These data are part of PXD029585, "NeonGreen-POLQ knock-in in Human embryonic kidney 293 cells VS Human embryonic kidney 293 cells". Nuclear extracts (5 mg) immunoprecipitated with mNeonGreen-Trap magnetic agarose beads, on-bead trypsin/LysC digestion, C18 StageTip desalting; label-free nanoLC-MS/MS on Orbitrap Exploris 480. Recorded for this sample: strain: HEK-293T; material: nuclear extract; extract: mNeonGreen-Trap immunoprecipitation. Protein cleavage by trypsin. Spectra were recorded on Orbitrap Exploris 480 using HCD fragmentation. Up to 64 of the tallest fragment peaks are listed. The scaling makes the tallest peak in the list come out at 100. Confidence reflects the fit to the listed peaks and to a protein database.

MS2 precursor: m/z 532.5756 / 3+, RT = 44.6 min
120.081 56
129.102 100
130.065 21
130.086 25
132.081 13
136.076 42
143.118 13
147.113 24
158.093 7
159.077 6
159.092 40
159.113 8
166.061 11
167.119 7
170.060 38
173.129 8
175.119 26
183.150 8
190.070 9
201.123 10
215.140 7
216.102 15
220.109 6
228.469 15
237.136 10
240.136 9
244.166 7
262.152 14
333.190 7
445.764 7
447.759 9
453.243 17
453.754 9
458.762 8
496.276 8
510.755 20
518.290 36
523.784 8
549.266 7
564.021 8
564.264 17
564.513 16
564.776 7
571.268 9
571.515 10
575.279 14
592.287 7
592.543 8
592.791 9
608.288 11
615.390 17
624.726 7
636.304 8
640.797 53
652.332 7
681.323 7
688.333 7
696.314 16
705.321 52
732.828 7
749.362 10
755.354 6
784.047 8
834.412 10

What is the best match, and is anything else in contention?
WEMEDRLSSESAR
Probability: 99%

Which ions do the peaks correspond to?
158.093 is y1-NH3 | 159.092 is imm(W) | 175.119 is y1 | 333.190 is y3 | 453.243 is y8++ | 510.755 is y9++ | 549.266 is y5 | 575.279 is y10++ | 636.304 is y6 | 640.797 is y11++ | 696.314 is y12-H2O++ | 705.321 is y12++

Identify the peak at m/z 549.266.
m/z 549.266: y5, the last 5 residues (SESAR), charge 1+.

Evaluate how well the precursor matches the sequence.
Theoretical m/z = 532.5755, thus error = +0.3 ppm.